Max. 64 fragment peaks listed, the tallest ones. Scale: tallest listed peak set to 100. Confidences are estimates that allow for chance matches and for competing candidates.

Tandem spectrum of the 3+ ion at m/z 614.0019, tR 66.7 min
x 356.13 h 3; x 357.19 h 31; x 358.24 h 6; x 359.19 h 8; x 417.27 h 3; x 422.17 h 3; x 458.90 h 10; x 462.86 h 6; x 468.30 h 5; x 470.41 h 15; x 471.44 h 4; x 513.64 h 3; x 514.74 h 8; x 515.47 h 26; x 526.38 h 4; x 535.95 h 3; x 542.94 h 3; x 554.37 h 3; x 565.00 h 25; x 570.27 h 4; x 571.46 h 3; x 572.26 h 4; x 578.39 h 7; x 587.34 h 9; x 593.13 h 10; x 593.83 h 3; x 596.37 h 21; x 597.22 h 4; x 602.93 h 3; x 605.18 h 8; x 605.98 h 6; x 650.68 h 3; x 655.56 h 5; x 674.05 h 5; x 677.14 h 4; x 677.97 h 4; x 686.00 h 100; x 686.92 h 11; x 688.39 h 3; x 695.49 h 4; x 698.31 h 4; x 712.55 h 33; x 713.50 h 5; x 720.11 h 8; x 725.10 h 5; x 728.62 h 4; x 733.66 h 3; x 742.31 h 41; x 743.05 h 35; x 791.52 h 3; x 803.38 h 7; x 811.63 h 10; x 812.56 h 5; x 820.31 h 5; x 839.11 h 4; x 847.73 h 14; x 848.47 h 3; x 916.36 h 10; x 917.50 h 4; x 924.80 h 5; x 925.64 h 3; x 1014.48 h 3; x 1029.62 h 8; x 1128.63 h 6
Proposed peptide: IM(ox)SGPDADILVGNALPLK
Est. probability: 90%
Modified residues: oxidation on M2
Precursor mass error: +1.5 ppm
Backbone bonds with an ion: 9 of 17
Neutral mass: 1838.984 Da
Termini: one end was not made by the enzyme
Order not shown by the fragments: I1-A7, N13-A14, P16-L17
Peak identities:
| m/z | ion |
|---|---|
| 357.19 | y3 |
| 358.24 | y3+i |
| 458.90 | b9²⁺ |
| 462.86 | y9²⁺ |
| 470.41 | y4 |
| 471.44 | y4+i |
| 515.47 | b10²⁺ |
| 565.00 | b11²⁺ |
| 593.13 | b12²⁺ |
| 655.56 | y6 |
| 686.00 | b14²⁺ |
| 688.39 | b7 |
| 712.55 | y7 |
| 713.50 | y7+i |
| 742.31 | b15²⁺ |
| 803.38 | b8 |
| 811.63 | y8 |
| 812.56 | y8+i |
| 847.73 | b17²⁺ |
| 916.36 | b9 |
| 917.50 | b9+i |
| 924.80 | y9 |
| 925.64 | y9+i |
| 1029.62 | b10 |
| 1128.63 | b11 |

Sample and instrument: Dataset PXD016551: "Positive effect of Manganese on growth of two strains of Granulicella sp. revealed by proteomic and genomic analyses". The analysed material came from Granulicella sp. Sample details: strain: WH15; genome: CP042596; material: cells (cytosolic protein extract); time: day 4 of growth; medium: PSYL5 medium. Peptides were produced with trypsin as the protease. Acquired on LTQ Orbitrap Velos with CID. MS2 resolution: low (0.5 m/z tolerance).